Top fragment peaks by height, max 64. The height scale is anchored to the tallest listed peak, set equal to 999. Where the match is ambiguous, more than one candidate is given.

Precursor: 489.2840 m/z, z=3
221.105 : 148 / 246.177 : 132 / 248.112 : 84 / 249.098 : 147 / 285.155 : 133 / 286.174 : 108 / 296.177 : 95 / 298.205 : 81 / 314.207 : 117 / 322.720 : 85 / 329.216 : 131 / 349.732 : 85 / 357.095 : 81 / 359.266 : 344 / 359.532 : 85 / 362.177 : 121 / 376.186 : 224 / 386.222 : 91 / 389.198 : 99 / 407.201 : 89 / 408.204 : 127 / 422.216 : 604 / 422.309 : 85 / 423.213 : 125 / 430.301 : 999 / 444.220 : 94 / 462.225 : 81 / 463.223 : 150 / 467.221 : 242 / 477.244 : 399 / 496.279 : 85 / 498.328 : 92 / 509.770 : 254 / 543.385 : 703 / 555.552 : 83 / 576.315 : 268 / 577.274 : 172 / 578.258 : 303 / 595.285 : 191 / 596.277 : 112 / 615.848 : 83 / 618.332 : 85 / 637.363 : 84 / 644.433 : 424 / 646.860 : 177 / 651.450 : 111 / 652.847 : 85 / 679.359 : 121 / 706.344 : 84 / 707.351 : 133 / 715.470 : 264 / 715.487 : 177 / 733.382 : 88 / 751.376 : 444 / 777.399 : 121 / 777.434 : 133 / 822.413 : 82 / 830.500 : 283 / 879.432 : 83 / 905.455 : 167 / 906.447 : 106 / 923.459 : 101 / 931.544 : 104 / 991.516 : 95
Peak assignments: 246.177 (y2) | 359.266 (y3) | 430.301 (y4) | 543.385 (y5) | 644.433 (y6) | 322.720 (y6²⁺) | 715.470 (y7) | 830.500 (y8) | 931.544 (y9) | 285.155 (b2) | 422.216 (b3) | 751.376 (b6) | 376.186 (b6²⁺) | 822.413 (b7) | 923.459 (b8) | 462.225 (b8²⁺) | 314.207 (y6-NH3²⁺) | 349.732 (y7-NH3²⁺) | 646.860 (y12-NH3²⁺) | 618.332 (b5-H2O) | 905.455 (b8-H2O) | 906.447 (b8-NH3) | 509.770 (b9-H2O²⁺) | 286.174 (internal ATL) | 467.221 (internal HITD)
Match: (+57.02)-VQHITDATLAIVK (about even, 60%) or VQH(+57.02)ITDATLAIVK (less likely, 5%)

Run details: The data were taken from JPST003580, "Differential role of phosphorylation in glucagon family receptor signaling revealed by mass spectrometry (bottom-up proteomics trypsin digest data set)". The sample was taken from Homo sapiens. Sample details: strain: FreeStyle 293-F; material: cells; treatment: biotinylated GCGR agonist; dose: 1 µM; time: 10 min. Peptides were produced with trypsin as the protease.